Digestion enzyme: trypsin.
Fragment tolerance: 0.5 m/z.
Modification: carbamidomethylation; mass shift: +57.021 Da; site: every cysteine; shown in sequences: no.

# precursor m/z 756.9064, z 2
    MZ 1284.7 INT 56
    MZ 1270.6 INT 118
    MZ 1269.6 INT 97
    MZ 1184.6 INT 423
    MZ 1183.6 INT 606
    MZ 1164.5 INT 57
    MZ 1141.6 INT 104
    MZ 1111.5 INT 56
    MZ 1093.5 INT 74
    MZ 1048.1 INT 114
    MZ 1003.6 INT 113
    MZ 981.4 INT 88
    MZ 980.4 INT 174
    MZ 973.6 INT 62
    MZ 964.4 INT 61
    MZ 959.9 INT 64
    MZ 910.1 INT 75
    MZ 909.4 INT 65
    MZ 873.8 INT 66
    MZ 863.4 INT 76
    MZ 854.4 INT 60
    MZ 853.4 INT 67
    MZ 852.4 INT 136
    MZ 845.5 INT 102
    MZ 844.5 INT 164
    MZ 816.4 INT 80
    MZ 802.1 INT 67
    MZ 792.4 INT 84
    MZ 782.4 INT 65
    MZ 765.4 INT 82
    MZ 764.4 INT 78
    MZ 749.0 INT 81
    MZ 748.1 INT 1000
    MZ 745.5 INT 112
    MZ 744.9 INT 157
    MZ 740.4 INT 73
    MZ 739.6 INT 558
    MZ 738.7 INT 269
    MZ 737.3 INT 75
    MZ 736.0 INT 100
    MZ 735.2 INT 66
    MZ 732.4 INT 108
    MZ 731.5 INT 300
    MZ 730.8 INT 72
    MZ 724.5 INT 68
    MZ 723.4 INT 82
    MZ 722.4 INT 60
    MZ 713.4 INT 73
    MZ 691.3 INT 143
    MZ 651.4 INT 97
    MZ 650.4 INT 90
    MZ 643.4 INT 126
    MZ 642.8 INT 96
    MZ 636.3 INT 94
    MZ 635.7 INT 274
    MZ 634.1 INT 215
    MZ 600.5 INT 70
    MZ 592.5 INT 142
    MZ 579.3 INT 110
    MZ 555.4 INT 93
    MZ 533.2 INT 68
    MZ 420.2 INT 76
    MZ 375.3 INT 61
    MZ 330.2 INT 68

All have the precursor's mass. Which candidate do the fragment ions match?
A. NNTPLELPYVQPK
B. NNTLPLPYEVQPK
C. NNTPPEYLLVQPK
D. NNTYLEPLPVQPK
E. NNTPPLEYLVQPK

A, i.e. NNTPLELPYVQPK.

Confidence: 99%
Fragment ions:
330.2 b(3)
592.5 y(10)^2
642.8 y(11)^2
651.4 b(6)-H2O
713.4 y(6)-H2O
731.5 y(6)
732.4 y(6)+i
748.1 precursor-H2O^2
764.4 b(7)-H2O
765.4 b(7)-NH3
782.4 b(7)
844.5 y(7)
845.5 y(7)+i
973.6 y(8)
1141.6 b(10)
1183.6 y(10)
1184.6 y(10)+i
1269.6 b(11)
1284.7 y(11)